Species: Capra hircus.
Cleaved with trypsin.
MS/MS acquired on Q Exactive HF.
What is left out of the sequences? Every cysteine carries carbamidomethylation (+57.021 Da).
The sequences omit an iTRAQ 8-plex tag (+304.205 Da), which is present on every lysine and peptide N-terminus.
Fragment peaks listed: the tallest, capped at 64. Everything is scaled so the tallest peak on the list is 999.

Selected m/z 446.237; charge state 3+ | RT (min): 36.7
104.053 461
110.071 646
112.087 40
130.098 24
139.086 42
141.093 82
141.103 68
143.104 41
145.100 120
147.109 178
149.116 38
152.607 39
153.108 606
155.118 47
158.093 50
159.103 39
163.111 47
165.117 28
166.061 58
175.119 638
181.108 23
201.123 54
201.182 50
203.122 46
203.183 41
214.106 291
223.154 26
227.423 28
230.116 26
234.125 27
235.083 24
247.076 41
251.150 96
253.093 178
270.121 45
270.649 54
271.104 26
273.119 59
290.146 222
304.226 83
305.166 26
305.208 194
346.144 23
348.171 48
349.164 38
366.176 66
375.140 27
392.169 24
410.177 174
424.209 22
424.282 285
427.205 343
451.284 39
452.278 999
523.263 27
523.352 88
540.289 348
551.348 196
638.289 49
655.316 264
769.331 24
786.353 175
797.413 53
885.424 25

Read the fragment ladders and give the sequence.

For precursor m/z 446.237 and charge 3+: neutral mass 1335.689 Da.

y ladder as read from the C-terminus, with water plus a proton (19.018) as the base:
y1 175.119: +156.101 = R
y2 290.146: +115.027 = D
y3 427.205: +137.059 = H
y4 540.289: +113.084 = L/I
y5 655.316: +115.027 = D
y6 786.353: +131.037 = M
y7 885.424: +99.071 = V
Remaining mass between the last y ion and MH+: 451.27 = F with the terminal +304.21

b-ion series, N-terminus onward, starting at 1.007 (a proton):
b1 452.278: +451.271 = F with the terminal +304.21
b2 551.348: +99.070 = V
b4 797.413: +246.065 = a gap that could be D + M

The matched peptide reads FVMDIHDR and has a calculated mass of 1335.691 Da. Caveat: nothing in these steps tells L from I.

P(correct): 0.99
Fragment ions: [(104.053, "imm M"), (110.071, "imm H"), (112.087, "imm R-NH3"), (158.093, "y1-NH3"), (175.119, "y1"), (214.106, "y3²⁺"), (223.154, "IH-CO internal"), (247.076, "MD internal"), (251.150, "IH internal"), (253.093, "HD internal"), (270.649, "y4²⁺"), (273.119, "y2-NH3"), (290.146, "y2"), (346.144, "VMD internal"), (366.176, "DIH internal"), (410.177, "y3-NH3"), (424.282, "a1"), (427.205, "y3"), (452.278, "b1"), (523.263, "y4-NH3"), (523.352, "a2"), (540.289, "y4"), (551.348, "b2"), (638.289, "y5-NH3"), (655.316, "y5"), (769.331, "y6-NH3"), (786.353, "y6"), (797.413, "b4"), (885.424, "y7")]